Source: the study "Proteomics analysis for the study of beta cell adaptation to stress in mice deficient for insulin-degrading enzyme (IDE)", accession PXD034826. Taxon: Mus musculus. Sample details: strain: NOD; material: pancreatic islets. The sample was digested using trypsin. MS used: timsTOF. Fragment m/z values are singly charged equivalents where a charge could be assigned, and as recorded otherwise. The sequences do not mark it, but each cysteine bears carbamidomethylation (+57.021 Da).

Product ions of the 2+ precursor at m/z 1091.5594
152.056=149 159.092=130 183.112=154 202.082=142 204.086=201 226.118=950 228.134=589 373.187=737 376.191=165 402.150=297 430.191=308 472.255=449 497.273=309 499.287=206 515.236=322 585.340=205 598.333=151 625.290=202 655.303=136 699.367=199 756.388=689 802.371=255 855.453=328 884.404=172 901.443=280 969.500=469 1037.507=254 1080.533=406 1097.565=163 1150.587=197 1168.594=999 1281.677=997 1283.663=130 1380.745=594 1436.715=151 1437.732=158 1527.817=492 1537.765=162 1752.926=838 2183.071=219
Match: LNSDPQFVLAQNVGTTHDLL
How sure: 99%
Theoretical neutral mass: 2181.1066 Da; Error: -1.1 ppm; Explained intensity: 77%; From protein: Bleomycin hydrolase (Blmh, Q8R016); Location: 18-37; Neutral mass: 2181.104 Da
Peaks accounted for:
m/z 202.082: internal NS
m/z 226.118: internal PQ
m/z 228.134: b2
m/z 373.187: internal PQF
m/z 430.191: b4
m/z 472.255: internal PQFV
m/z 497.273: y4
m/z 585.340: internal PQFVL
m/z 655.303: b6
m/z 699.367: y6
m/z 756.388: y7
m/z 802.371: b7
m/z 855.453: y8
m/z 901.443: b8
m/z 969.500: y9
m/z 1080.533: y10-NH3
m/z 1097.565: y10
m/z 1150.587: y11-H2O
m/z 1168.594: y11
m/z 1281.677: y12
m/z 1380.745: y13
m/z 1527.817: y14
m/z 1752.926: y16